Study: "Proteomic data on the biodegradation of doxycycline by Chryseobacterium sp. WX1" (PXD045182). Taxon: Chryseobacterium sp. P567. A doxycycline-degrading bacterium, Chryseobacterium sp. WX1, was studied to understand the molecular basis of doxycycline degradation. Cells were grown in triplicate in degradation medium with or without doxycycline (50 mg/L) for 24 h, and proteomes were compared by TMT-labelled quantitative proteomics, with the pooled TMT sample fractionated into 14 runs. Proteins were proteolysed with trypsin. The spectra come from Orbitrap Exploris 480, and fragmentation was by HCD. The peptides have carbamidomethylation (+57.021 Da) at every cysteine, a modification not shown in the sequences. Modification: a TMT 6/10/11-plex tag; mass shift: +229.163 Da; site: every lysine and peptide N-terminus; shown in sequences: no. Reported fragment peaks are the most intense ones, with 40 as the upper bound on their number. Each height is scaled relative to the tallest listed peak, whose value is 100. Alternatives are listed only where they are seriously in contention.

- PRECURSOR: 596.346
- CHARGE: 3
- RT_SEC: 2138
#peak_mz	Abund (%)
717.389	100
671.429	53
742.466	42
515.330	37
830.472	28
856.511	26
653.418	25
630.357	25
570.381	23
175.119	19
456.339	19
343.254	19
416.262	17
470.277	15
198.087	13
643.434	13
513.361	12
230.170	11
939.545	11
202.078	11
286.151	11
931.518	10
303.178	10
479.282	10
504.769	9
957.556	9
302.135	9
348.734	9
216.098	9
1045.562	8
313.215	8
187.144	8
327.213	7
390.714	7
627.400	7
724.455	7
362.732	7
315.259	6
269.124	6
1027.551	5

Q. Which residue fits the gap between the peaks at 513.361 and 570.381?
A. It works out to 57.020, which fits glycine (G) (residue mass 57.021).

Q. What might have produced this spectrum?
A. IIGGTANTISDVIQR (high, 99%)

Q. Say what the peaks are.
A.
  175.119 y1+
  198.087 int NT-H2O
  216.098 int NT
  230.170 cleaved tag
  286.151 y2-NH3+
  302.135 int SDV
  303.178 y2+
  315.259 a1+
  343.254 b1+
  416.262 y3+
  456.339 b2+
  513.361 b3+
  515.330 y4+
  570.381 b4+
  630.357 y5+
  643.434 a5+
  653.418 b5-H2O+
  671.429 b5+
  717.389 y6+
  724.455 b6-H2O+
  742.466 b6+
  830.472 y7+
  856.511 b7+
  931.518 y8+
  939.545 b8-H2O+
  957.556 b8+
  1027.551 y9-H2O+
  1045.562 y9+

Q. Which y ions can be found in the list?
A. y1, y2, y3, y4, y5, y6, y7, y8 and y9.

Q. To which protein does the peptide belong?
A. Thiamine-phosphate synthase (thiE, A0AAD1DVS6, Chryseobacterium indologenes), residues 99 to 113.